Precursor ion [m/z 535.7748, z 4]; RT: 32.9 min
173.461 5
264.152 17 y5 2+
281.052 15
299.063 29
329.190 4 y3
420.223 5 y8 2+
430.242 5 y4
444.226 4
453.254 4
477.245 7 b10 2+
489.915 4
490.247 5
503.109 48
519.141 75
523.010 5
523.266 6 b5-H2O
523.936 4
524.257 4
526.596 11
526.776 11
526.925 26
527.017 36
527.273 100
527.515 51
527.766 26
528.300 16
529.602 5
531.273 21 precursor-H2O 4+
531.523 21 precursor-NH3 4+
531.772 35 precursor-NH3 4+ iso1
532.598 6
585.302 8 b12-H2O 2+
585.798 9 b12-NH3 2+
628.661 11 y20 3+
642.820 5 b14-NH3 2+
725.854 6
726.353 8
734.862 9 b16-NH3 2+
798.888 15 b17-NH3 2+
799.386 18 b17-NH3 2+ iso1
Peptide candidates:
#1 QQGQVAGARGPHGGPSQPTGPR (confidence 90%)
Modifications: none | Molecular formula: C88H142N34O29 | Intensity explained: 28% | Bonds covered: 6 of 21 | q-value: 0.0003 | Neutral mass: 2139.070 Da | Order not fixed by the main ion series: G3-G10, P11-G14, P15-Q17, G20-R22

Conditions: Derived from Mus musculus. The sample: run type: fraction series; strain: C57BL/6; material: cerebellum; extract: synaptosome fraction; treatment: DSSO cross-linking; fraction: SCX fraction 19. Digested with trypsin. Recorded with CID fragmentation (instrument: LTQ Orbitrap Elite).